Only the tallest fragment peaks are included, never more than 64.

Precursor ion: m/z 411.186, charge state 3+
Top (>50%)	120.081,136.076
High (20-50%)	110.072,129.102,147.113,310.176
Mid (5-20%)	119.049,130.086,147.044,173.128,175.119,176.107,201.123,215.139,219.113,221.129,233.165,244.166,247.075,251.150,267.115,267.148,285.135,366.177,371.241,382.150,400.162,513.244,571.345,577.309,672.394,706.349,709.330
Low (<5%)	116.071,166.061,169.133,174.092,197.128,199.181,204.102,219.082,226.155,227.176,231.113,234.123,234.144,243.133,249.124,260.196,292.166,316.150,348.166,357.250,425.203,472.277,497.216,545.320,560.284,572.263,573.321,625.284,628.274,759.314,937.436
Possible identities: {"YMDIHFDYK": "99%"}
Modified residues: none
Chemical formula: C58H78N12O16S
Bond coverage: 5 of 8
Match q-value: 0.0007
Fragment annotation:
m/z 110.072: imm(H)
m/z 120.081: imm(F)
m/z 129.102: y1-H2O
m/z 130.086: y1-NH3
m/z 136.076: imm(Y)
m/z 147.113: y1
m/z 204.102: y3-H2O^2
m/z 219.082: internal-MD-CO
m/z 247.075: internal-MD
m/z 251.150: internal-IH
m/z 267.115: a2
m/z 285.135: internal-HF
m/z 292.166: y2-H2O
m/z 310.176: y2
m/z 366.177: internal-DIH
m/z 400.162: internal-HFD
m/z 425.203: y3
m/z 497.216: internal-MDIH
m/z 513.244: internal-DIHF
m/z 709.330: y5
m/z 937.436: y7

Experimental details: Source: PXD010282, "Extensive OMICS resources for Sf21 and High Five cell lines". The study's record names Spodoptera frugiperda and Trichoplusia ni. The sample: strain: Sf21; material: cells; extract: tryptic peptides, high pH reversed-phase prefractionated; method: MaxQuant Andromeda peak list, HCD FTMS. Protein digestion was performed with trypsin. These are deconvoluted peaks, so an ion of higher charge, the precursor included, can appear at its 1+ m/z.